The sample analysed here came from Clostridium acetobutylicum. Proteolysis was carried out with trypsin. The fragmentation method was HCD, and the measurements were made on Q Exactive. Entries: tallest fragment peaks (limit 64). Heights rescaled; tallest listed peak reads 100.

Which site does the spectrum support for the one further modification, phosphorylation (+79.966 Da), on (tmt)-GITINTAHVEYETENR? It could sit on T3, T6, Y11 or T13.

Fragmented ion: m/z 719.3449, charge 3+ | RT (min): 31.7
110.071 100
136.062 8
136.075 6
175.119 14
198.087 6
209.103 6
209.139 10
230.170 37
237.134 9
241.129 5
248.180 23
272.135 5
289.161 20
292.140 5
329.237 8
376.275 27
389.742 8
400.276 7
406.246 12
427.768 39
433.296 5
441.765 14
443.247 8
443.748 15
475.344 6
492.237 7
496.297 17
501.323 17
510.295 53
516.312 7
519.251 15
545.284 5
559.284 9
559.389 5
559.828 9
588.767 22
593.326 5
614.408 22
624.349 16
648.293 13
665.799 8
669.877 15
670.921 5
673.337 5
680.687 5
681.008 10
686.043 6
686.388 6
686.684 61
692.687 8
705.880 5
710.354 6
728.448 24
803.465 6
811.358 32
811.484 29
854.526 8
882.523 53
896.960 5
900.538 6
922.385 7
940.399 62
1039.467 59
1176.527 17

Checked against b3 at 501.323, b4 at 614.408 and b5 at 728.448: T6 fits, no fit for T3. T6 accounts for y6 at 811.358, y7 at 940.399 and y8 at 1039.467, which Y11 cannot do. Putting the modification on T6 matches y6 at 811.358, y7 at 940.399 and y8 at 1039.467; putting it on T13 does not. The modification is placed on T6, which gives (tmt)-GITINT(ph)AHVEYETENR.

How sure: 99%
Peak assignments: 110.071 (Imm-H); 940.399 (y7); 686.684 (p-98(3+)); 1039.467 (y8); 510.295 (b8-98(2+)); 882.523 (b7-98); 230.170 (cleaved tag); 811.358 (y6); 811.484 (b6-98); 728.448 (b5); 588.767 (y9(2+)); 614.408 (b4); 289.161 (y2); 501.323 (b3); 1176.527 (y9); 624.349 (b10-98(2+)); 519.251 (y4); 175.119 (y1); 648.293 (y5); 209.139 (internal HV-28); 559.284 (b8(2+)); 559.828 (b9-98(2+)); 237.134 (internal HV); 665.799 (y11-98(2+)); 922.385 (y7-18); 400.276 (b2); 136.075 (Imm-Y); 209.103 (internal AH); 705.880 (b11-98(2+)); 673.337 (b10(2+)); 272.135 (y2-17)